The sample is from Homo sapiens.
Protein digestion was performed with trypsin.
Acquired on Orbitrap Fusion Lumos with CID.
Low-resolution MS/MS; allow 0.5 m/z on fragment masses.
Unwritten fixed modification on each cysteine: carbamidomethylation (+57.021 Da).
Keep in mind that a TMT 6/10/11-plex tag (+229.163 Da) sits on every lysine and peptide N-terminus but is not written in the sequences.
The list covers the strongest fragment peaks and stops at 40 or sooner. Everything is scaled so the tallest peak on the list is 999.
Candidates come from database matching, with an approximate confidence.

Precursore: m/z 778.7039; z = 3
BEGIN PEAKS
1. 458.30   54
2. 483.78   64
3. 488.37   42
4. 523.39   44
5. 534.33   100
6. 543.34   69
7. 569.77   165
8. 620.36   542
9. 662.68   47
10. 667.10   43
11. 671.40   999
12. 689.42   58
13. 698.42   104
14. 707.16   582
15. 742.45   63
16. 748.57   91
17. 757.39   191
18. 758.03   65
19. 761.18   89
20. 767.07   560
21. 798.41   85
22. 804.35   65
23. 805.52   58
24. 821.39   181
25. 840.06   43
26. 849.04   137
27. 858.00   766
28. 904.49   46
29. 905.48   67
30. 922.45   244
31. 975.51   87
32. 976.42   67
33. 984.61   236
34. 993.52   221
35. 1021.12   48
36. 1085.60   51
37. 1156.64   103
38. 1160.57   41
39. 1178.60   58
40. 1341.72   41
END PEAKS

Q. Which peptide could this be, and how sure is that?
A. NNPNESVTANAATNSPSCTR, 99%

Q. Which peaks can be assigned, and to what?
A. 671.40 -> b11^2, 858.00 -> b15^2, 707.16 -> b12^2, 620.36 -> y5, 922.45 -> y8, 984.61 -> b7, 993.52 -> y9, 757.39 -> b13^2, 821.39 -> y7, 849.04 -> b15-H2O^2, 1156.64 -> b9, 748.57 -> b13-H2O^2, 975.51 -> y9-H2O, 798.41 -> b5, 905.48 -> y8-NH3, 804.35 -> y7-NH3, 689.42 -> y6-H2O, 1178.60 -> y11, 458.30 -> b2, 1085.60 -> b8, 1021.12 -> b18-H2O^2, 904.49 -> y8-H2O, 523.39 -> y4, 1341.72 -> b11, 1160.57 -> y11-H2O

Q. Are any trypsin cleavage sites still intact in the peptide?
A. There are none.

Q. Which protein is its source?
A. Selenocysteine insertion sequence-binding protein 2 (SECISBP2, Q96T21), residues 274 to 293.

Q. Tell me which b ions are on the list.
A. b2, b5, b7, b8, b9, b11, b12, b13 and b15.

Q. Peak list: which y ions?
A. y4, y5, y7, y8, y9 and y11.